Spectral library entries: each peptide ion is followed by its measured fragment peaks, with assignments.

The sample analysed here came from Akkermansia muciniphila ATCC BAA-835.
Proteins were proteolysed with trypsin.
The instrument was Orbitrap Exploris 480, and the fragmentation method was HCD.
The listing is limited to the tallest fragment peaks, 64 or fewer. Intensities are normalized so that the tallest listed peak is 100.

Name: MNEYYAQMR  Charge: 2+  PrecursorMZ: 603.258
x=101.0710 y=7 imm Q
x=102.0550 y=10 imm E
x=104.0529 y=60 imm M
x=110.0712 y=6
x=112.0869 y=5 imm R-NH3
x=115.0502 y=6
x=120.0808 y=11
x=129.1022 y=24
x=136.0756 y=20 imm Y
x=175.1190 y=38 y1
x=201.0690 y=15
x=216.0984 y=8 internal NE-CO
x=218.1501 y=7
x=229.0642 y=15 b2-NH3
x=244.0930 y=14 internal NE
x=246.0906 y=36 b2
x=255.1453 y=33
x=261.6608 y=11
x=272.1716 y=8
x=306.1603 y=8 y2
x=312.1780 y=6
x=333.1772 y=5
x=358.1068 y=13 b3-NH3
x=375.1330 y=25 b3
x=396.2302 y=14
x=402.2140 y=13
x=407.1555 y=7 internal NEY
x=414.2360 y=6
x=425.2622 y=6
x=434.2190 y=14 y3
x=475.1642 y=8
x=485.2833 y=13
x=493.1742 y=18
x=503.2238 y=5
x=505.2546 y=52 y4
x=510.2924 y=6
x=522.3149 y=70
x=538.7976 y=5
x=585.3356 y=5
x=586.3344 y=9
x=593.8409 y=6
x=594.3336 y=16
x=653.3563 y=21
x=668.3187 y=100 y5
x=741.3755 y=6
x=786.4293 y=10
x=791.4484 y=7
x=797.9137 y=7
x=831.3822 y=80 y6
x=848.4390 y=6
x=895.4575 y=12
x=915.4688 y=13
x=942.4199 y=6 y7-H2O
x=946.4791 y=5
x=960.4249 y=64 y7
x=963.5005 y=5
x=972.4889 y=5
x=1029.5112 y=12
x=1030.5712 y=5
x=1057.4436 y=6 y8-NH3
x=1074.4683 y=31 y8
x=1085.4458 y=5
x=1129.5701 y=8
x=1157.5699 y=17
ID confidence: confident

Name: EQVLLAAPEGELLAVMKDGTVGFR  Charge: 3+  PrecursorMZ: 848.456
x=102.0549 y=6 a1
x=120.0808 y=9 imm F
x=129.0659 y=8
x=129.1022 y=19
x=136.0756 y=10
x=175.1193 y=7 y1
x=183.0766 y=6
x=199.1805 y=6 internal LL-CO
x=200.1031 y=17
x=223.1076 y=17
x=227.1759 y=6 internal LL
x=240.0982 y=23 b2-H2O
x=251.1025 y=11
x=258.1086 y=33 b2
x=311.1714 y=10
x=313.1880 y=6
x=339.1661 y=37 b3-H2O
x=357.1762 y=28 b3
x=407.2203 y=11
x=413.1667 y=9 internal PEGE
x=424.2567 y=6
x=452.2507 y=19 b4-H2O
x=470.2590 y=14 b4
x=526.2492 y=6 internal PEGEL
x=565.3350 y=10 b5-H2O
x=636.3494 y=18 y6
x=639.3336 y=7 internal PEGELL
x=710.3722 y=10
x=751.3752 y=10 y7
x=781.4091 y=9
x=796.9289 y=10 y15 2+
x=820.3948 y=10
x=840.4373 y=9
x=878.4656 y=9
x=879.4717 y=12 y8
x=902.1423 y=7
x=909.9764 y=100 y17 2+
x=939.8193 y=16
x=945.4943 y=53 y18 2+
x=953.2723 y=7
x=953.5252 y=7
x=977.5328 y=7
x=977.8201 y=9
x=978.5021 y=7
x=981.0112 y=57 y19 2+
x=981.7892 y=8
x=1009.8165 y=7
x=1010.0740 y=8
x=1010.5282 y=25
x=1011.5100 y=10
x=1037.5602 y=39 y20 2+
x=1038.5386 y=10
x=1077.2310 y=6
x=1094.1005 y=21 y21 2+
x=1095.0808 y=7
x=1106.2390 y=7
x=1109.5804 y=22 y10
x=1143.6384 y=9 y22 2+
x=1144.2012 y=7
x=1144.6135 y=8
x=1180.6150 y=28 y11
x=1293.6968 y=17 y12
x=1406.7893 y=8 y13
x=1818.9459 y=6 y17
ID confidence: confident

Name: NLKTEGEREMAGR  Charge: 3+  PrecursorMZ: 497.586
x=102.0552 y=1 imm E
x=110.0713 y=2
x=112.0865 y=2 imm R-NH3
x=129.1022 y=28
x=141.1021 y=2
x=155.1178 y=4
x=175.1190 y=5 y1
x=183.1127 y=6
x=200.1394 y=33 a2
x=228.1346 y=4 b2
x=230.1509 y=1 internal KT
x=242.1863 y=1 internal LK
x=244.0938 y=1
x=252.1706 y=2
x=303.1779 y=2 y3
x=322.1787 y=1
x=360.1862 y=3 y6 2+
x=416.1989 y=4
x=421.8755 y=9 y11 3+
x=434.2166 y=3 y4
x=453.2164 y=15 y8 2+
x=453.5661 y=2
x=453.8997 y=2
x=456.8947 y=1
x=459.5703 y=5 y12 3+
x=462.8981 y=26
x=469.3687 y=3
x=475.2595 y=2
x=475.7584 y=3
x=480.2669 y=2
x=482.5792 y=1
x=483.2642 y=2
x=483.7648 y=2
x=485.9034 y=3
x=486.2365 y=4
x=488.2512 y=2
x=488.7596 y=3
x=491.5811 y=2 p-H2O 3+
x=491.9093 y=16 p-NH3 3+
x=508.7353 y=1 y9-H2O 2+
x=517.7384 y=15 y9 2+
x=546.2502 y=3
x=550.7477 y=1
x=559.2557 y=5 y10-H2O 2+
x=563.2593 y=2 y5
x=568.2616 y=80 y10 2+
x=573.2529 y=2
x=608.3230 y=2
x=623.3035 y=4 y11-H2O 2+
x=623.7983 y=10 y11-NH3 2+
x=632.3089 y=100 y11 2+
x=637.3001 y=2
x=638.3662 y=3
x=641.8430 y=2
x=672.3069 y=2
x=680.3421 y=1 y12-NH3 2+
x=680.8179 y=2
x=688.8506 y=9 y12 2+
x=693.8442 y=6
x=761.3121 y=2
x=763.4107 y=1
x=764.4148 y=7
x=888.3909 y=2 y8-NH3
x=1118.4846 y=1 y10-NH3
ID confidence: confident

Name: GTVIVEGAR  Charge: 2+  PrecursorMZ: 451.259
x=113.0710 y=3
x=120.0807 y=5
x=129.1023 y=1
x=131.0815 y=6 a2
x=141.0660 y=5 b2-H2O
x=143.1183 y=1
x=158.0928 y=2 y1-NH3
x=159.0764 y=8 b2
x=173.1286 y=2 internal TV-CO
x=175.1191 y=8 y1
x=185.1648 y=15 internal VI-CO
x=185.1848 y=1
x=195.1128 y=1
x=201.1233 y=2 internal TV
x=212.1395 y=4
x=213.1600 y=10 internal VI
x=233.1647 y=2
x=240.1342 y=44 b3-H2O
x=246.1555 y=1 y2
x=249.1599 y=2
x=258.1441 y=10 b3
x=264.1702 y=2
x=266.1497 y=1 y5 2+
x=274.1877 y=2
x=277.1554 y=1
x=286.1490 y=3 y3-NH3
x=303.1773 y=19 y3
x=322.6897 y=2 y6 2+
x=325.2239 y=1
x=339.2043 y=1
x=343.2357 y=3 a4
x=353.2185 y=1 b4-H2O
x=371.2284 y=4 b4
x=414.2074 y=2 y4-H2O
x=415.1951 y=3 y4-NH3
x=432.2202 y=38 y4
x=442.2537 y=2 p-H2O 2+
x=511.2746 y=1
x=514.2650 y=2 y5-NH3
x=517.3088 y=1
x=526.3385 y=3
x=531.2885 y=100 y5
x=546.7637 y=2
x=625.3966 y=1
x=627.3478 y=1 y6-NH3
x=628.3364 y=1
x=642.3153 y=2
x=644.3724 y=84 y6
x=731.4030 y=2
x=743.4413 y=21 y7
x=789.3798 y=1
ID confidence: confident

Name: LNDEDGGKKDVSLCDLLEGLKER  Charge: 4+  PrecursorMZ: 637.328
x=101.0709 y=7
x=102.0552 y=11 imm E
x=104.0529 y=12
x=110.0712 y=11
x=120.0809 y=17
x=129.1022 y=100
x=136.0756 y=20
x=143.1178 y=22
x=157.1336 y=12
x=171.1129 y=8
x=175.1189 y=15 y1
x=183.1130 y=9
x=189.1052 y=8
x=201.1235 y=14
x=228.1346 y=13 b2
x=422.7481 y=7 y7 2+
x=510.6278 y=7
x=510.9631 y=10
x=539.2975 y=22
x=539.5486 y=20
x=588.3022 y=8 y10 2+
x=600.3256 y=8
x=600.6652 y=19
x=602.3644 y=31 y5
x=609.3074 y=8
x=611.3632 y=9
x=633.0751 y=11 p-NH3 4+
x=633.3155 y=13
x=643.6777 y=14
x=653.8881 y=11
x=654.0241 y=7 y18 3+
x=654.3785 y=13
x=669.4694 y=11
x=669.7015 y=8
x=685.8488 y=10
x=686.3752 y=10
x=688.3713 y=8 y12 2+
x=692.3661 y=11 y19 3+
x=718.4031 y=14
x=718.7267 y=36
x=731.4053 y=40 y6
x=733.0357 y=7
x=733.3728 y=11
x=735.3834 y=11 y20 3+
x=738.3705 y=9
x=738.8290 y=7
x=756.4271 y=8
x=757.1361 y=10
x=757.4116 y=17
x=773.7173 y=30 y21 3+
x=795.3646 y=13 b15 2+
x=795.8770 y=9
x=806.0845 y=10
x=806.4041 y=11
x=811.7441 y=29 y22 3+
x=815.7249 y=8
x=822.4535 y=8
x=822.6170 y=7
x=822.8138 y=9
x=823.0161 y=9
x=839.5721 y=17
x=844.4965 y=21 y7
x=859.4634 y=8 y15 2+
x=917.4809 y=7
ID confidence: confident